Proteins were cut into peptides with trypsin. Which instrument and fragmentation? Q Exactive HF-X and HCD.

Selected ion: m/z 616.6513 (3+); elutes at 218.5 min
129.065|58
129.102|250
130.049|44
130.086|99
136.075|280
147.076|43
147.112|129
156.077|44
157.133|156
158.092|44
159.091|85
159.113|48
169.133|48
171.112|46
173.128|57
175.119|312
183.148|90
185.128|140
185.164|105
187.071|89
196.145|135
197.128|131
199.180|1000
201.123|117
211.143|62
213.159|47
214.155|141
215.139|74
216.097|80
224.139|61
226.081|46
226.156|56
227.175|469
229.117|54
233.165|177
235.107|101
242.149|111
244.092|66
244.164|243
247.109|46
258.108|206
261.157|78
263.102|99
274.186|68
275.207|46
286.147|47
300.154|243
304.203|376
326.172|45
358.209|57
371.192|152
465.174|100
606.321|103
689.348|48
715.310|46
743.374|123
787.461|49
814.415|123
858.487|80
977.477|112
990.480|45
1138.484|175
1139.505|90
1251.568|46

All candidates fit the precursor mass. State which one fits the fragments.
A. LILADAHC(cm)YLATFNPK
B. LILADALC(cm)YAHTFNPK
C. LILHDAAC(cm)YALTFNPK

B fits best. Compare the matched b and y ions: 6 for A, 10 for B and 5 for C.

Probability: 99%
Peak annotations: 129.102 y1-H2O, 130.086 y1-NH3, 136.075 imm Y, 147.112 y1, 199.180 a2, 227.175 b2, 244.164 y2, 258.108 internal ADA, 300.154 internal LAD, 358.209 y3, 371.192 internal LADA, 606.321 y5, 743.374 y6, 814.415 y7, 977.477 y8, 1138.484 y9, 1251.568 y10